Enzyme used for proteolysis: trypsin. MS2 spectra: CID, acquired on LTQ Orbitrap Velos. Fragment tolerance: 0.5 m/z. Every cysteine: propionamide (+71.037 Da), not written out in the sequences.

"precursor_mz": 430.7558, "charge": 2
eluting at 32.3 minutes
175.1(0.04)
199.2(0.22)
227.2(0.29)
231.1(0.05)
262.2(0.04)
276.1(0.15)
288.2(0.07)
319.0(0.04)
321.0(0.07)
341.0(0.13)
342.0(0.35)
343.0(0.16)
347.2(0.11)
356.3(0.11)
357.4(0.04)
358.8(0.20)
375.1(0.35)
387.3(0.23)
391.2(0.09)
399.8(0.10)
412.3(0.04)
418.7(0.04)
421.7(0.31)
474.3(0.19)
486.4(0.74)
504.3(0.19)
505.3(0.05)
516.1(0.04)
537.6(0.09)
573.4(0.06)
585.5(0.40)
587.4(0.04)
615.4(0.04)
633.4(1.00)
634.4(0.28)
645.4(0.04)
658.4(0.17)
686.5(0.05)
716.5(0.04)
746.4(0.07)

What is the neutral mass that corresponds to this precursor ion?
The m/z less the proton mass (1.00728), all multiplied by 2, is 859.497 Da.

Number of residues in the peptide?
It has 8 residues.

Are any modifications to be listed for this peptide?
No.

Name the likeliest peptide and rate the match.
SGMVVVIR
Est. probability: 99%
Also possible: none

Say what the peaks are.
y4 = 486.4, y5 = 585.5, b4 = 375.1, parent-H2O++ = 421.7, y3 = 387.3, y6++ = 358.8, b5 = 474.3, a7 = 658.4, b3 = 276.1, a4 = 347.2, y2 = 288.2, b6 = 573.4, b7 = 686.5, y1 = 175.1, y6 = 716.5

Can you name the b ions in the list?
b3, b4, b5, b6 and b7.